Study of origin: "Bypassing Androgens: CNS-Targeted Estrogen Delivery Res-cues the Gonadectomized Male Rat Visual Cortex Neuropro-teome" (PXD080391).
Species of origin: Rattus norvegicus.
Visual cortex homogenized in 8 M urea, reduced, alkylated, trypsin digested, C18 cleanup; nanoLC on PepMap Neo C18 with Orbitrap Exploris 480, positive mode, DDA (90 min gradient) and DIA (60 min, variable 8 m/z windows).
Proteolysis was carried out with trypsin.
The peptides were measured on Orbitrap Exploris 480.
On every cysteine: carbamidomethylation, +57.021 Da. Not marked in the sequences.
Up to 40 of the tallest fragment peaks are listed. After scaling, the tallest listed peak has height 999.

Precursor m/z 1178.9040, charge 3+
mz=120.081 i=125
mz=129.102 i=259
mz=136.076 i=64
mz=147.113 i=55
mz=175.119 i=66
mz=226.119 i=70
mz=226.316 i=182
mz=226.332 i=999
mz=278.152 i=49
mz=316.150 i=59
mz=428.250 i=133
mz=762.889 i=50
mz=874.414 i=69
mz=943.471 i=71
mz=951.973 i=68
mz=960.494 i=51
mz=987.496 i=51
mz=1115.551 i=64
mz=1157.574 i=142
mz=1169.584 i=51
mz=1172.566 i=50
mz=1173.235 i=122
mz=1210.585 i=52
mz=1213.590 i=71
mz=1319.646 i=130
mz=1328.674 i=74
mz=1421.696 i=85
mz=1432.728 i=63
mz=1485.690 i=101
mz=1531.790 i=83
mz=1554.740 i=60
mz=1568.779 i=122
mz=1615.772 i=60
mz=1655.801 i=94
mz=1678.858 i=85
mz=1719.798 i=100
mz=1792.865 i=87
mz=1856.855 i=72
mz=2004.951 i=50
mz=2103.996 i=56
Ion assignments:
120.081 → imm. F
175.119 → y1
428.250 → b4
874.414 → b8
943.471 → b17-NH3^2
951.973 → b17^2
987.496 → b9
1115.551 → b10
1157.574 → p-CH4SO^3
1172.566 → b11
1173.235 → p-NH3^3
1210.585 → y23^2
1213.590 → y11
1319.646 → b12
1421.696 → y15-CH4SO
1432.728 → b13
1485.690 → y15
1531.790 → b14
1655.801 → y17-CH4SO
1678.858 → b15
1719.798 → y17
1792.865 → y18-CH4SO
1856.855 → y18
Candidates:
* KLADQCTGLQGFLVFHSFGGGTGSGFTSLLM[Oxidation]ER (fairly high, 90%)
Modifications: oxidation on M31; Elemental formula: C156H240N42O48S2; Theoretical neutral mass: 3533.7072 Da; Neutral mass: 3533.690 Da; Order not fixed by the main ion series: K1-D4, Q5-G8, G19-T22, G23-E32